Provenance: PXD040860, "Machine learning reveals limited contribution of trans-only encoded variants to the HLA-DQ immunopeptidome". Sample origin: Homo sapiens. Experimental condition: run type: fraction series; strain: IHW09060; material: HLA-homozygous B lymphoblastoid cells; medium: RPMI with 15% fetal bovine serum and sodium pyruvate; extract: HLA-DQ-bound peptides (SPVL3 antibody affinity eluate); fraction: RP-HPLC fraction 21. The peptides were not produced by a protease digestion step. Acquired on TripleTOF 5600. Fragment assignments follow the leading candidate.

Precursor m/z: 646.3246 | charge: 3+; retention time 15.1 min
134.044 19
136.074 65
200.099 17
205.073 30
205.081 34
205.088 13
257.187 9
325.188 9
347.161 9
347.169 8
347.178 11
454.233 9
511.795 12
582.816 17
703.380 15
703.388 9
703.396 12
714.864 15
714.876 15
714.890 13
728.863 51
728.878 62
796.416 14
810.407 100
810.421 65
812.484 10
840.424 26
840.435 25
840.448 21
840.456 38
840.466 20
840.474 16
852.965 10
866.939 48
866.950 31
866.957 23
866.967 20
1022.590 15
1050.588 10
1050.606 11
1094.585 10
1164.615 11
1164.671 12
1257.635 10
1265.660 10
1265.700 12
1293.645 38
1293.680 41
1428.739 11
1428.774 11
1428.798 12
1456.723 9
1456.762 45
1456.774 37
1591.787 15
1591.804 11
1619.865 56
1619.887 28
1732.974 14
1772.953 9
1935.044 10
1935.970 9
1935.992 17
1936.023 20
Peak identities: {"y1": 134.044, "y2": 205.081, "b2": 200.099, "b3": 347.169, "b6": 703.388, "b7": 840.448, "b9": 1050.588, "b10": 1164.615, "b10^2": 582.816, "b11": 1293.680, "b12": 1456.723, "b12^2": 728.863, "b13^2": 810.407, "b14^2": 866.939, "a9": 1022.590, "a11": 1265.660, "a12": 1428.739, "int PIN": 325.188, "int PINE": 454.233, "immonium Y": 136.074}
Leading candidate: AQFVTRHPINEYYIAD [firm]
Modified residues: none
Elemental formula: C89H129N23O26
Calculated monoisotopic mass: 1935.9479 Da
Intensity explained: 36%
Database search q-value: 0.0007